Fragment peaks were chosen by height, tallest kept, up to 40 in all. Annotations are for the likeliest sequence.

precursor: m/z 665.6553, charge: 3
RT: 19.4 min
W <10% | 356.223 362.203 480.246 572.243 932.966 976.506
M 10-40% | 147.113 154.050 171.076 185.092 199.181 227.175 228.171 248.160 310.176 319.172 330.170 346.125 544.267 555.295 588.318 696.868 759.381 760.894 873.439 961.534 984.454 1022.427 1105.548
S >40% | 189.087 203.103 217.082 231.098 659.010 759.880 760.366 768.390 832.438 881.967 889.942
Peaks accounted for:
m/z 147.113: y1+
m/z 961.534: y8+
m/z 696.868: y13++
m/z 760.894: y14++
m/z 889.942: y16++
m/z 217.082: b2+
m/z 346.125: b3+
m/z 228.171: y2-H2O+
m/z 189.087: a2+
Ranked matches:
- SEEEQSSASVKKDETNVK	90%
Theoretical neutral mass: 1993.9440 Da
Error: +0.0 ppm
Matched intensity: 28%
Bond coverage: 6 of 17
Protein: Heterogeneous nuclear ribonucleoproteins C1/C2 (Hnrnpc, Q9Z204)
Position in protein: 241-258
Organism: Mus musculus
Measured neutral mass: 1993.944 Da
Probable co-eluting peptide: SPYSHPHTDYK (2+), giving b2+ 185.092, y2+ 310.176, b5+ 572.243, y6+ 760.366, y8+ 984.454, b9+ 1022.427

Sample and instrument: Biological source: Mus musculus. The sample: material: nuclear extract; extract: GFP-trap immunoprecipitate. Digestion was done with trypsin. The peptide ions were fragmented by HCD; the mass spectrometer was Q Exactive HF-X.